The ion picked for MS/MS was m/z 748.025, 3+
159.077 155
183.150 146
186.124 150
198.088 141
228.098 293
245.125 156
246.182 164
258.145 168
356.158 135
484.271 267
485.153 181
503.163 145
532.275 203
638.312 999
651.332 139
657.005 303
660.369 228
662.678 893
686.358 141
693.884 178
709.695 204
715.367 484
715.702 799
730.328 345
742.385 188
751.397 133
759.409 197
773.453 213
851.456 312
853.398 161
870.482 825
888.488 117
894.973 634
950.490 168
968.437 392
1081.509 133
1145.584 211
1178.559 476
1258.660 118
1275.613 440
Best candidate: SAS[Phospho]QSSLDKLDQELKEQQK 75% / S[Phospho]ASQSSLDKLDQELKEQQK 20%
Peak labels, assuming the first:
159.077 155 b2
183.150 146 unknown
186.124 150 unknown
198.088 141 unknown
228.098 293 b3-H3PO4
245.125 156 unknown
246.182 164 unknown
258.145 168 y2-NH3
356.158 135 b4-H3PO4
484.271 267 unknown
485.153 181 unknown
503.163 145 unknown
532.275 203 y4
638.312 999 unknown
651.332 139 unknown
657.005 303 unknown
660.369 228 y5
662.678 893 unknown
686.358 141 unknown
693.884 178 y11^2
709.695 204 unknown
715.367 484 p-H3PO4^3
715.702 799 p-H3PO4^3 iso1
730.328 345 unknown
742.385 188 unknown
751.397 133 y12^2
759.409 197 unknown
773.453 213 y6
851.456 312 y14^2
853.398 161 unknown
870.482 825 unknown
888.488 117 unknown
894.973 634 y15^2
950.490 168 y16-NH3^2
968.437 392 unknown
1081.509 133 unknown
1145.584 211 y9
1178.559 476 unknown
1258.660 118 y10
1275.613 440 unknown

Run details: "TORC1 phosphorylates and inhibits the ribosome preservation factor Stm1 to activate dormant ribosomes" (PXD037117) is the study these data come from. Species in the dataset: Saccharomyces cerevisiae and Homo sapiens. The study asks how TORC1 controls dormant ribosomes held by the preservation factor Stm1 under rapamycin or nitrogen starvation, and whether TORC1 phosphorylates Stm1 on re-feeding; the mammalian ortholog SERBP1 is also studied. Experimental condition: extract: phosphopeptides (Fe(III)-IMAC enrichment). Instrument = Orbitrap Fusion Lumos.